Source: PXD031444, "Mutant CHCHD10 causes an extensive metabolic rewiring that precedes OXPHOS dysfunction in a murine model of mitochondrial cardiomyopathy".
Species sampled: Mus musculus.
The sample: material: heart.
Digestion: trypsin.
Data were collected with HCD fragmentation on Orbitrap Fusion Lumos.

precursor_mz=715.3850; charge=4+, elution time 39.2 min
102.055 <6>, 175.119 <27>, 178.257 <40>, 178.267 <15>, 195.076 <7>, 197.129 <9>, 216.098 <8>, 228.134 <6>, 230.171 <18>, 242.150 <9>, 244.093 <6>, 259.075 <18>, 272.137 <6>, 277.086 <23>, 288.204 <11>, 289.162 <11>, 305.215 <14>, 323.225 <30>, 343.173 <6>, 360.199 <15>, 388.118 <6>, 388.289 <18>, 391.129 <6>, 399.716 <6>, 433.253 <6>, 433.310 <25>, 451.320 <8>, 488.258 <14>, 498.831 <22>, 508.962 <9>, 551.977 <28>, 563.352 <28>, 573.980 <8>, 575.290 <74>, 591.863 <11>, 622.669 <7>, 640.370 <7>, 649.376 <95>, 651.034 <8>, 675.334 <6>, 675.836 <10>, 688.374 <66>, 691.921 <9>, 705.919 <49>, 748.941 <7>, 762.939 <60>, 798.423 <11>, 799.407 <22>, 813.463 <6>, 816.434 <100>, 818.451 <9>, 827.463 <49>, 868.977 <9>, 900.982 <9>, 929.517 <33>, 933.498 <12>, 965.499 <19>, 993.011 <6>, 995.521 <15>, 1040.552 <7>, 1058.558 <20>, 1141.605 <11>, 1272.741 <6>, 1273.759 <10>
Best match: (tmtpro)-KK(tmtpro)MEGDLNEM(ox)EIQLSQANR - likely; alternatively K(tmtpro)K(tmtpro)MEGDLNEM(ox)EIQLSQANR - long shot
Precursor neutral mass: 2857.511 Da
Fragment matches (top candidate):
mz,ion
102.055,imm(E)
175.119,y1
216.098,SQ internal
228.134,LN internal
242.150,IQ internal
244.093,NE internal
259.075,EM(ox)-H2O internal
272.137,y2-NH3
277.086,EM(ox) internal
289.162,y2
305.215,intact tag
343.173,y3-NH3
360.199,y3
391.129,NEM(ox) internal
399.716,y7-H2O^2
433.253,b6^3
433.310,b1
488.258,y4
498.831,b3^2
508.962,b8^3
551.977,b9^3
563.352,b4^2
575.290,y5
591.863,b5^2
640.370,b6-H2O^2
649.376,b6^2
688.374,y6
705.919,b7^2
762.939,b8^2
798.423,y7-H2O
799.407,y7-NH3
816.434,y7
818.451,b9-H2O^2
827.463,b9^2
900.982,b10^2
929.517,y8
965.499,b11^2
1040.552,y9-H2O
1058.558,y9
1141.605,y10-CH4SO